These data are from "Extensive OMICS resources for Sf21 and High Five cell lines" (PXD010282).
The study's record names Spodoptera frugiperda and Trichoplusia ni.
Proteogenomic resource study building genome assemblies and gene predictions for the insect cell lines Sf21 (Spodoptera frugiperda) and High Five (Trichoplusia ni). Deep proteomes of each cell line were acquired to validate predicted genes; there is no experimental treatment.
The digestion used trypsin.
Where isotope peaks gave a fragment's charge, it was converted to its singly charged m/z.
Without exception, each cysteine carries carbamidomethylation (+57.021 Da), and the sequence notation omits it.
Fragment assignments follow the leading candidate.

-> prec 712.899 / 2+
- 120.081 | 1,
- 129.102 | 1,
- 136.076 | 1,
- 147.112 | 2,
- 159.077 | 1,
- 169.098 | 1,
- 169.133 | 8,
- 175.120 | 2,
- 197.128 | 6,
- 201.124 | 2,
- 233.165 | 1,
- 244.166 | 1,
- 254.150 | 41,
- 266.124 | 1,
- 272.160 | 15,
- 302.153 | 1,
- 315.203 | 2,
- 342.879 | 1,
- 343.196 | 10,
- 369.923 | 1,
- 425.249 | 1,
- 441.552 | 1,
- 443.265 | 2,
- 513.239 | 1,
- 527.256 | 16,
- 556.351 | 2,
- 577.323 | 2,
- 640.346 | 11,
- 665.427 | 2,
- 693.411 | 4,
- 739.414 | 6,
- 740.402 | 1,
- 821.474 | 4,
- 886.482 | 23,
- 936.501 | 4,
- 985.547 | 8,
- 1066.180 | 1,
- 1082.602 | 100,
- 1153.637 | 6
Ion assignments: 147.112 -> y1, 527.256 -> y4, 640.346 -> y5, 739.414 -> y6, 886.482 -> y7, 985.547 -> y8, 1082.602 -> y9, 1153.637 -> y10, 577.323 -> y10(2+), 159.077 -> b2, 272.160 -> b3, 343.196 -> b4, 129.102 -> y1-H2O, 254.150 -> b3-H2O, 244.166 -> a3, 315.203 -> a4, 169.098 -> int AP, 169.133 -> int PV-CO, 197.128 -> int PV, 201.124 -> int SL, 266.124 -> int HQ, 443.265 -> int PVFV, 556.351 -> int PVFVL, 693.411 -> int PVFVLH, 120.081 -> F immonium
Hits: {"ASLAPVFVLHQDK": "very high, 99%"}
Mods: none; Elemental formula: C66H105N17O18; Bonds covered: 9 of 12; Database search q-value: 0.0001; Precursor neutral mass: 1423.783 Da; Order not shown by the fragments: A1-S2, H10-D12